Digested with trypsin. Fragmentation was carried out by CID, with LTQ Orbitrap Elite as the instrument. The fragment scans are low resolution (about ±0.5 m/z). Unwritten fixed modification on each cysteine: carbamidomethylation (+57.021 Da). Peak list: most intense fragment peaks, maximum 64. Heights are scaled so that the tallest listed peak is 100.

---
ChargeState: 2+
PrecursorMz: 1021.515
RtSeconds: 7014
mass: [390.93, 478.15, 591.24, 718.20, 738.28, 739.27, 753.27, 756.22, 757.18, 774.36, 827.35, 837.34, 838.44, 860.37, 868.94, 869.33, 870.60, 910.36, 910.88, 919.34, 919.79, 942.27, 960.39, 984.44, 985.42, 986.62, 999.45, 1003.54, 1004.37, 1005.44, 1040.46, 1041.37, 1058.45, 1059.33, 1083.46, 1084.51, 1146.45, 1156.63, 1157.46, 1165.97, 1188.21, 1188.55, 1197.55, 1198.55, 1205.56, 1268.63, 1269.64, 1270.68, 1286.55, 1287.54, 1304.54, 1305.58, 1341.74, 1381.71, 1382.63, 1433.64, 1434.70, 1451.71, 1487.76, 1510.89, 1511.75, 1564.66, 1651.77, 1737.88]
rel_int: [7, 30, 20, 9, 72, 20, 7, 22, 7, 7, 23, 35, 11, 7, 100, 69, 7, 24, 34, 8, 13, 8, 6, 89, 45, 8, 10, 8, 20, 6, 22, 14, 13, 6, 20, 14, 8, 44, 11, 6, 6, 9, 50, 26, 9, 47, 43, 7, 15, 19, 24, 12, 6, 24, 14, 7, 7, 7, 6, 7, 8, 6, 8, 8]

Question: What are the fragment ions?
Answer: y4 = 478.15 | y5 +L = 591.24 | y6 +F = 738.28 | y7 +V = 837.34 | y8 +F = 984.44 | y9 +V = 1083.46 | y10 +N = 1197.55 | y11 +A = 1268.63 | y12 +L = 1381.71 | y13 +E = 1510.89 | y15^2+ +PE = 868.94 | y16^2+ +T = 919.34 | b7 = 774.36 | b10 +ANV = 1058.45 | b11 +F = 1205.56 | b12 +V = 1304.54 | b13 +F = 1451.71 | b14 +L = 1564.66 | b15 +S = 1651.77 | y16-18^2+ = 910.36 | b7-18 = 756.22 | b8-18 = 827.35 | b9-17 = 942.27 | b10-18 = 1040.46 | b11-17 = 1188.55 | b12-18 = 1286.55 | b12-17 = 1287.54 | b13-18 = 1433.64 | y6 isotope = 739.27 | b7-18 isotope = 757.18 | y7 isotope = 838.44 | y8 isotope = 985.42 | b10-18 isotope = 1041.37 | b10 isotope = 1059.33 | y9 isotope = 1084.51 | y10 isotope = 1198.55 | y11 isotope = 1269.64 | b12 isotope = 1305.58 | y12 isotope = 1382.63 | y13 isotope = 1511.75

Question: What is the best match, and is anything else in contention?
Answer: {"FGTPEELANVFVFLSSER": "99%"}